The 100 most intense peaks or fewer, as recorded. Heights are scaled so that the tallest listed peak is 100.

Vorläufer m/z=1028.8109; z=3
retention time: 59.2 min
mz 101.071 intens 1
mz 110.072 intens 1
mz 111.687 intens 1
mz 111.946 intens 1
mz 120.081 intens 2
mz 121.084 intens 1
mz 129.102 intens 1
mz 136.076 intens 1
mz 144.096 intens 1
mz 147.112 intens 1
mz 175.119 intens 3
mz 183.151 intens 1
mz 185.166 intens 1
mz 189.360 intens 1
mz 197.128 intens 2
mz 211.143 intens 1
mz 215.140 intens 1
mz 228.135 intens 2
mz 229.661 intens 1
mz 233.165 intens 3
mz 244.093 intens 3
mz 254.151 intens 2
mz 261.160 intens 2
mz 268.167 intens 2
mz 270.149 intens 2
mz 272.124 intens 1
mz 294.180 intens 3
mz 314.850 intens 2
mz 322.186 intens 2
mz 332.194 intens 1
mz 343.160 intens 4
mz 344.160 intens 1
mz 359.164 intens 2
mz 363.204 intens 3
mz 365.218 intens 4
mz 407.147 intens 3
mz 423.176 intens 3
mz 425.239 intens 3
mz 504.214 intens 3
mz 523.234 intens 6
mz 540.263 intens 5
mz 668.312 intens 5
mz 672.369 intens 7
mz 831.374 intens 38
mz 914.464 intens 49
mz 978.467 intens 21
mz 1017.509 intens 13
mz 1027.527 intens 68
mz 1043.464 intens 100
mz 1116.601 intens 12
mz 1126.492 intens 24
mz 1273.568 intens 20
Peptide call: FIYDQDPVIASVGDVQFM(ox)PDYQW(diox)FR
Confidence: 40%
Could also be: anything else [60%]
Neutral mass: 3083.411 Da
Annotation: immonium Q = 101.071, immonium F = 120.081, immonium F isotope = 121.084, immonium Y = 136.076, y1+ = 175.119, internal PV = 197.128, internal VQ = 228.135, a2+ = 233.165, internal DQ = 244.093, b2+ = 261.160, internal VGD = 272.124, y2+ = 322.186, internal DVQ = 343.160, internal DPVI = 425.239, y3-NH3+ = 523.234, y3+ = 540.263, y4+ = 668.312, y5+ = 831.374, b8+ = 978.467, y7+ = 1043.464, y8-CH4SO+ = 1126.492, y21++ = 1273.568

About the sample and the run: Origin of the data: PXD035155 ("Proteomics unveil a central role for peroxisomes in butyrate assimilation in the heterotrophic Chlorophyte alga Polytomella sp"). Sample from Polytomella sp. SAG 198.80. Conditions of this sample: strain: SAG 198.80; material: cells; medium: HBP medium with butyrate (1 gC/L); time: exponential growth phase. The proteins were cleaved with trypsin. Measured on Q Exactive HF.